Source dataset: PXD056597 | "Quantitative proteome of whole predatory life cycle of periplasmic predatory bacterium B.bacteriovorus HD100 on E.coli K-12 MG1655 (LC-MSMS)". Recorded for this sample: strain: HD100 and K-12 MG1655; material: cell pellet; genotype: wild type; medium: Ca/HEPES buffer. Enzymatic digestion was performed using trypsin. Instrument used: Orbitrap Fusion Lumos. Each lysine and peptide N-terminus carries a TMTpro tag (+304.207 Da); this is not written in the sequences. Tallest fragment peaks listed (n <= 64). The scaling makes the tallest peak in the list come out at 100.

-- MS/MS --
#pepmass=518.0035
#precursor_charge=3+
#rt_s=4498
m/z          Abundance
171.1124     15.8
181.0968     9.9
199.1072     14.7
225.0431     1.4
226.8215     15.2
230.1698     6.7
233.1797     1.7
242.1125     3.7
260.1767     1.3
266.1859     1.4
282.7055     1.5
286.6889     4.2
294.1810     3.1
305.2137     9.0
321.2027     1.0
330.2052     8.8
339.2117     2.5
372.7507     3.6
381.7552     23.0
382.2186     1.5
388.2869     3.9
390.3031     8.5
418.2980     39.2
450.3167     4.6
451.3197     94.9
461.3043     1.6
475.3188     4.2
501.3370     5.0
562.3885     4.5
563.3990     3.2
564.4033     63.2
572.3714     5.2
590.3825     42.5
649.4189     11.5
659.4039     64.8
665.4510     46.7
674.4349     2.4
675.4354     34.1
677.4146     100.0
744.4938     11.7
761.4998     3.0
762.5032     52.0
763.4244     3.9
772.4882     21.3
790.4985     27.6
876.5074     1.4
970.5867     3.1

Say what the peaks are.
451.32,y1
564.40,y2
282.71,y2 2+
665.45,y3
762.50,y4
381.76,y4 2+
418.30,b1
590.38,b3
677.41,b4
790.50,b5
744.49,y4-H2O
372.75,y4-H2O 2+
501.34,b2-H2O
572.37,b3-H2O
659.40,b4-H2O
772.49,b5-H2O
970.59,b7-H2O
390.30,a1
562.39,a3
649.42,a4
171.11,int PT-CO
181.10,int PT-H2O
199.11,int PT
305.21,intact tag

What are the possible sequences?
ITASLPTIK (0.99)

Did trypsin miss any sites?
Zero.

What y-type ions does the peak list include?
y1, y2, y3 and y4.